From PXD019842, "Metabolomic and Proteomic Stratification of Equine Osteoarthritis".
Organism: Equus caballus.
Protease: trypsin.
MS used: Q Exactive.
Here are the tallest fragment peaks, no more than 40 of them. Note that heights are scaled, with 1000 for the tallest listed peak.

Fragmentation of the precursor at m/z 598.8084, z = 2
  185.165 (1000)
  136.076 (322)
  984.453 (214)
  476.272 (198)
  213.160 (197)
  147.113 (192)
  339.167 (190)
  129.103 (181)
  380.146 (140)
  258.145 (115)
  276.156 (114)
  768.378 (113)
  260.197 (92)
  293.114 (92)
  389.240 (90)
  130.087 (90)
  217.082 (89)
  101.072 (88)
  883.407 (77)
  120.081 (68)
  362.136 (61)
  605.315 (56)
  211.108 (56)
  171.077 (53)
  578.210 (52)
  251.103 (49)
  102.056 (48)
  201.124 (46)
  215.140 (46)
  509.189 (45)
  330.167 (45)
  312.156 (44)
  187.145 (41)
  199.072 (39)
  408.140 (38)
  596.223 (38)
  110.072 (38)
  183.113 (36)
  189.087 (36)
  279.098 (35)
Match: VITDYESLEK (confidence 0.99)
Modifications: none
Molecular formula: C53H85N11O20
Calculated mass: 1195.5972 Da
Share of listed intensity explained: 85%
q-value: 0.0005
Precursor neutral mass: 1195.602 Da
What each peak is: imm(E) at 102.056, y1-H2O at 129.103, y1-NH3 at 130.087, imm(Y) at 136.076, y1 at 147.113, internal-SL-H2O at 183.113, a2 at 185.165, internal-IT-CO at 187.145, internal-TD-CO at 189.087, internal-TD-H2O at 199.072, internal-SL at 201.124, b2 at 213.160, internal-IT at 215.140, internal-TD at 217.082, internal-DY-CO at 251.103, y2-H2O at 258.145, y2 at 276.156, internal-DY at 279.098, internal-YE at 293.114, internal-ITD-H2O at 312.156, internal-ITD at 330.167, internal-TDY-H2O at 362.136, internal-TDY at 380.146, y3 at 389.240, internal-DYE at 408.140, y4 at 476.272, internal-TDYE at 509.189, y5 at 605.315, y6 at 768.378, y7 at 883.407, y8 at 984.453